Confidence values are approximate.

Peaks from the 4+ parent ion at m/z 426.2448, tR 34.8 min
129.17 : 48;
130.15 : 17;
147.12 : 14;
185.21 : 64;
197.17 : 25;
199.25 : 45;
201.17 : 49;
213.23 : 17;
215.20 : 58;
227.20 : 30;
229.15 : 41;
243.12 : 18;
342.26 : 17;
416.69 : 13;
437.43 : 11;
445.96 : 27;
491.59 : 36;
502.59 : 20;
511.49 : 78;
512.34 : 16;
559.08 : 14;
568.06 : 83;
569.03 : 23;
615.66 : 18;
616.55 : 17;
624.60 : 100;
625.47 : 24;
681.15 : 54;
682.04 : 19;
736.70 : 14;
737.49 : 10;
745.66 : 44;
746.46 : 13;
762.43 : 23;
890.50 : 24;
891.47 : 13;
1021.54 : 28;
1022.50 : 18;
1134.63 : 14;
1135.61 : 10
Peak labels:
147.12 y1 +K
762.43 y6
890.50 y7 +K
445.96 y7++
1021.54 y8 +M
511.49 y8++
1134.63 y9 +L
568.06 y9++
624.60 y10++ +L
416.69 y10+++
681.15 y11++ +I
745.66 y12++ +E
213.23 b2 +IV
342.26 b3 +E
129.17 y1-H2O
243.12 y2-H2O
185.21 a2
491.59 y4 or y12-H2O+++
891.47 y7 isotope
1022.50 y8 isotope
1135.61 y9 isotope
Proposed peptides: {"IVEILLMKDRETNK": 0.99}
Calculated mass: 1700.9495 Da
Bonds covered: 8 of 13
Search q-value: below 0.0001
Order not shown by the fragments: I1-V2, D9-N13

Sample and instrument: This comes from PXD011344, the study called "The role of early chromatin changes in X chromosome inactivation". The sample was taken from Mus musculus. Sample conditions: strain: TX1072 female embryonic stem cell line or derived clone; material: embryonic stem cell nuclear extract; extract: anti-FLAG immunoprecipitation, on-bead digest. Proteolysis was carried out with trypsin. Instrument and fragmentation method: Orbitrap Fusion, HCD. Fragments were measured at unit resolution, so match them within 0.5 m/z.